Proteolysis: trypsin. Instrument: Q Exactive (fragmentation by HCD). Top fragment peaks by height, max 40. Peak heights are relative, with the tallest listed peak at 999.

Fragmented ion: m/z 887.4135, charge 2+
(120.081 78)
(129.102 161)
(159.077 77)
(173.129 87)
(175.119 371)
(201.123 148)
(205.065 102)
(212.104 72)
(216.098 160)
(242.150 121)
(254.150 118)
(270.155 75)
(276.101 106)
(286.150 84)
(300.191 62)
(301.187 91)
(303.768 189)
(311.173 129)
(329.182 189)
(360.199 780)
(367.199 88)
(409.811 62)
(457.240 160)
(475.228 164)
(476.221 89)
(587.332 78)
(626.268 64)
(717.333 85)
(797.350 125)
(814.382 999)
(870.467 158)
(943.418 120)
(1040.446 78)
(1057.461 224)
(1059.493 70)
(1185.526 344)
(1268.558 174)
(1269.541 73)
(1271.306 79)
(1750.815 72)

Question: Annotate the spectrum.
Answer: 175.12 [y1 +R] | 360.20 [y3 +GQ] | 475.23 [y4 +D] | 717.33 [y6 +NQ] | 814.38 [y7 +P] | 943.42 [y8 +E] | 1057.46 [y9 +N] | 1185.53 [y11 +GA] | 201.12 [b2 +LS] | 329.18 [b4 +AG] | 286.15 [y2-NH3] | 797.35 [y7-NH3] | 1040.45 [y9-NH3] | 1268.56 [y12-CH4SO] | 254.15 [b3-H2O] | 311.17 [b4-H2O] | 173.13 [a2] | 301.19 [a4] | 159.08 [int(SA)] | 205.07 [int(M(ox)G)] | 212.10 [int(PN)] | 216.10 [int(SAG)] | 242.15 [int(AGL)] | 276.10 [int(M(ox)GA)]

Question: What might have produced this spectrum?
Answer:
1. LSAGLM(ox)GANEPNQDGQR 99%

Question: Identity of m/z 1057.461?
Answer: m/z 1057.461 is labelled y9, which refers to the last 9 residues (NEPNQDGQR), charge 1+.

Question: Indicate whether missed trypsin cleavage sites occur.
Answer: No site was missed.